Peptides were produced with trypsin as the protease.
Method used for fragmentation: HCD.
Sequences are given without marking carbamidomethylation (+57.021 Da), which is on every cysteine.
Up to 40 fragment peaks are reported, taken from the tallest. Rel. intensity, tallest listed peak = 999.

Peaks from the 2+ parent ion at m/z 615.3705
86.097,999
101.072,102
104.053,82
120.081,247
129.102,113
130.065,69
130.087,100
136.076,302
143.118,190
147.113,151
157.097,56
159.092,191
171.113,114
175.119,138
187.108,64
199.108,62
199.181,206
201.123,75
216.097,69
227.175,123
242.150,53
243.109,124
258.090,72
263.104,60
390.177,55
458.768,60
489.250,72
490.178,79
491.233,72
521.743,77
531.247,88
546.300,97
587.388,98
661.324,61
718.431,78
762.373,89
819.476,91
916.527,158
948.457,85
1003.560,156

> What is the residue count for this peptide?
It has 11 residues.

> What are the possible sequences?
LLSPTMSLIVR (0.99)

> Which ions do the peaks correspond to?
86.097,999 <immonium L/I>
101.072,102 <n/a>
104.053,82 <immonium M>
120.081,247 <n/a>
129.102,113 <n/a>
130.065,69 <n/a>
130.087,100 <n/a>
136.076,302 <n/a>
143.118,190 <n/a>
147.113,151 <n/a>
157.097,56 <n/a>
159.092,191 <n/a>
171.113,114 <int(PT-CO)>
175.119,138 <y1>
187.108,64 <n/a>
199.108,62 <int(PT)>
199.181,206 <a2>
201.123,75 <int(LS)>
216.097,69 <n/a>
227.175,123 <b2>
242.150,53 <n/a>
243.109,124 <n/a>
258.090,72 <n/a>
263.104,60 <n/a>
390.177,55 <n/a>
458.768,60 <y8(2+)>
489.250,72 <n/a>
490.178,79 <n/a>
491.233,72 <n/a>
521.743,77 <n/a>
531.247,88 <n/a>
546.300,97 <n/a>
587.388,98 <y5>
661.324,61 <n/a>
718.431,78 <y6>
762.373,89 <n/a>
819.476,91 <y7>
916.527,158 <y8>
948.457,85 <n/a>
1003.560,156 <y9>
Probably co-isolated: LQSQVTLQWTDGNTVR, charge 3, m/z 615.99; its peaks: 242.150: b2, 546.300: y5, 661.324: y6, 762.373: y7, 948.457: y8